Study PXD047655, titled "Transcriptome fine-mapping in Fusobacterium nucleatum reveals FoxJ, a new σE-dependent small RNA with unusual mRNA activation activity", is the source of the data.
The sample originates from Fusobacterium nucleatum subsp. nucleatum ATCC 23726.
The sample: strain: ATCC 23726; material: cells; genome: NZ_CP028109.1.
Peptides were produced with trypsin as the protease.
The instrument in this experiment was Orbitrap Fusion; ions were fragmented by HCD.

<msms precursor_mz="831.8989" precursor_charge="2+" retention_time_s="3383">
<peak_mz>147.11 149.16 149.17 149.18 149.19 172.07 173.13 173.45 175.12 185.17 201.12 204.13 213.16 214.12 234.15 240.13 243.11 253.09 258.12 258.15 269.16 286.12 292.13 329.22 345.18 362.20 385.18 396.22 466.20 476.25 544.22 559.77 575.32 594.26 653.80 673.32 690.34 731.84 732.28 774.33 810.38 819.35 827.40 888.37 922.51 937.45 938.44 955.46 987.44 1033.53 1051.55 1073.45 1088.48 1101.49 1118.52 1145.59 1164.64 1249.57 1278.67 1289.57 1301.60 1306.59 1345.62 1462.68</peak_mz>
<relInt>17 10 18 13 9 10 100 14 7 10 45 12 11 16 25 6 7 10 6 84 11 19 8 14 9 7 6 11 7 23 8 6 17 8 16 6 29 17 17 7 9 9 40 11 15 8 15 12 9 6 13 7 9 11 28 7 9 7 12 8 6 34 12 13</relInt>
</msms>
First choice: SIGVGMYQHDVNQSK - 99%
Mods: none | Formula: C70H111N21O24S | Calculated monoisotopic mass: 1661.7832 Da | Error: +0.1 ppm | Matched intensity: 67% | Bond coverage: 13 of 14 | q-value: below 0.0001 | Protein: Tex-like protein N-terminal domain protein (HMPREF0397_1448, D5RE13) | Residues: 458-472 | Observed mass: 1661.783 Da
Annotation:
ion	m/z
y1	147.11
a2	173.13
b2	201.12
internal VN	214.12
y2	234.15
b3-H2O	240.13
internal NQ	243.11
internal HD	253.09
b3	258.15
internal YQ	292.13
y3-NH3	345.18
y3	362.20
b5-H2O	396.22
internal HDVN	466.20
y4	476.25
internal YQHD	544.22
y9^2	559.77
y5	575.32
y11^2	653.80
y6-NH3	673.32
y6	690.34
y13^2	731.84
y7-NH3	810.38
y7	827.40
y8-H2O	937.45
y8-NH3	938.44
y8	955.46
b10	1088.48
y9	1118.52
y10	1249.57
y11-NH3	1289.57
b12	1301.60
y11	1306.59
y13	1462.68